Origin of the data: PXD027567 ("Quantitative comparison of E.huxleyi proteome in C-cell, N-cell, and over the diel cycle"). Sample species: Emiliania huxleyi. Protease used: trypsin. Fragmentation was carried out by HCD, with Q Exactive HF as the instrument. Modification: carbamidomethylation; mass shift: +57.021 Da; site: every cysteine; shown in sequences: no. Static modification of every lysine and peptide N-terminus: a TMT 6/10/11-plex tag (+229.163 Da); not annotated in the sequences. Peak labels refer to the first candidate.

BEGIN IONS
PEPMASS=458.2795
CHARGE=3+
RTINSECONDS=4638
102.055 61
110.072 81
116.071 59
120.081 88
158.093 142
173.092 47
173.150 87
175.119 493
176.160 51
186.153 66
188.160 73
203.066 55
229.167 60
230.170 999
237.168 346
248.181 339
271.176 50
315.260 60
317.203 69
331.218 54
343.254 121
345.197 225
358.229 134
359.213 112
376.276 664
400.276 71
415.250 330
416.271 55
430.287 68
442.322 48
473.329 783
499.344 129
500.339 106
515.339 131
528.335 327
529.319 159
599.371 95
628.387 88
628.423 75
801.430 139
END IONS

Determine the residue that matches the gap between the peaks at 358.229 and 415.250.
Difference 57.021, in line with glycine (G) (residue mass 57.021).

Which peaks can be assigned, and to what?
[(376.276, "y1 +K"), (473.329, "y2 +P"), (237.168, "y2(2+)"), (358.229, "b1 +Q"), (415.250, "b2 +G"), (528.335, "b3 +L"), (599.371, "b4 +A"), (801.430, "b6 +SD"), (500.339, "a3"), (203.066, "internal-SD"), (230.170, "intact tag")]

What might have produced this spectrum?
QGLASDVPK - 0.99

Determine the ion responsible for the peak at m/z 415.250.
At m/z 415.250 the ion is b2, which denotes the first 2 residues (QG), charge 1+.